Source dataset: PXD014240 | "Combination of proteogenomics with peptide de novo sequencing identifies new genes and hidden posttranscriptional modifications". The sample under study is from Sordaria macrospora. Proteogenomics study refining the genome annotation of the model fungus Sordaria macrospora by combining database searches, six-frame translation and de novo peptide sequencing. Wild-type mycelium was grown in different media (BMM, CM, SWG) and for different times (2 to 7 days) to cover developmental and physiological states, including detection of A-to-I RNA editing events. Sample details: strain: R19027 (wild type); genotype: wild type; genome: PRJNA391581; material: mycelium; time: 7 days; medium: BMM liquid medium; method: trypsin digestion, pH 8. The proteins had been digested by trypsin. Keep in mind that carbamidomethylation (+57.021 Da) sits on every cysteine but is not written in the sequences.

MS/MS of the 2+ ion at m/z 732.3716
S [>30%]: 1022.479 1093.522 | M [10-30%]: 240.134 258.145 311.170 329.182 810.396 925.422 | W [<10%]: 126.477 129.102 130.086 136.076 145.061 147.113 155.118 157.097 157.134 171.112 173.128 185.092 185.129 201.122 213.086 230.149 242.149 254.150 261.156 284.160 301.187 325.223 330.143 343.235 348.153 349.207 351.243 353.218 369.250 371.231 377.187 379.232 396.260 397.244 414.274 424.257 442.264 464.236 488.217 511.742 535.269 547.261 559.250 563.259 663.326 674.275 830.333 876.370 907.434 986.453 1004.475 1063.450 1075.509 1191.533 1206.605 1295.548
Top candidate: LGSIAPN[Deamidated]FQADTTK [99%]
Chemical formula: C64H102N16O23; Order not fixed by the main ion series: L1-G2
What each peak is: 147.113 -> y1 | 349.207 -> y3 | 464.236 -> y4 | 535.269 -> y5 | 663.326 -> y6 | 810.396 -> y7 | 925.422 -> y8 | 1022.479 -> y9 | 511.742 -> y9^2+ | 1093.522 -> y10 | 547.261 -> y10^2+ | 1206.605 -> y11 | 171.112 -> b2 | 258.145 -> b3 | 371.231 -> b4 | 442.264 -> b5 | 129.102 -> y1-H2O | 130.086 -> y1-NH3 | 1004.475 -> y9-H2O | 1075.509 -> y10-H2O | 240.134 -> b3-H2O | 353.218 -> b4-H2O | 424.257 -> b5-H2O | 230.149 -> a3 | 343.235 -> a4 | 145.061 -> internal-GS | 157.134 -> internal-IA-CO | 173.128 -> internal-SI-CO | 185.092 -> internal-PN[Deamidated]-CO | 185.129 -> internal-IA | 201.122 -> internal-SI | 213.086 -> internal-PN[Deamidated] | 329.182 -> internal-GSIA | 488.217 -> internal-PN[Deamidated]FQ | 559.250 -> internal-PN[Deamidated]FQA | 674.275 -> internal-PN[Deamidated]FQAD